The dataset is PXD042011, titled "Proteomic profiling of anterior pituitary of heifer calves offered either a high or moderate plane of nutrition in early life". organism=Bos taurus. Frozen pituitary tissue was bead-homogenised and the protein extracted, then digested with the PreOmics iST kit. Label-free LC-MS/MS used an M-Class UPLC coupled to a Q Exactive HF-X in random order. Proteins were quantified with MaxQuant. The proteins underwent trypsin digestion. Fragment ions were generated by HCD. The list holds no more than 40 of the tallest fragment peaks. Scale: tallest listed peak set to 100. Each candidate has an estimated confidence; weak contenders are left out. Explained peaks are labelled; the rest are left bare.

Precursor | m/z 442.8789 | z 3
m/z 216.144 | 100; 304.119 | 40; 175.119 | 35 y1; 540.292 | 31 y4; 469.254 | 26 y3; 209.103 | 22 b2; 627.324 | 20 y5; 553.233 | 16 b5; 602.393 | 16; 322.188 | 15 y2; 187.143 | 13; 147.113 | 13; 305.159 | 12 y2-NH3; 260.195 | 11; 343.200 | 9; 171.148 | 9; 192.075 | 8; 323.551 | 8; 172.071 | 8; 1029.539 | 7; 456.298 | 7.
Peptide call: AHSEQFSAFFR (prob. 99%)
Mods: none
Theoretical neutral mass: 1325.6153 Da
Share of listed intensity explained: 41%
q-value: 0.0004
Protein match: TBC1 domain family member 8B (TBC1D8B, F1MSJ6)
Location: 282-292
Organism: Bos taurus
Observed mass: 1325.615 Da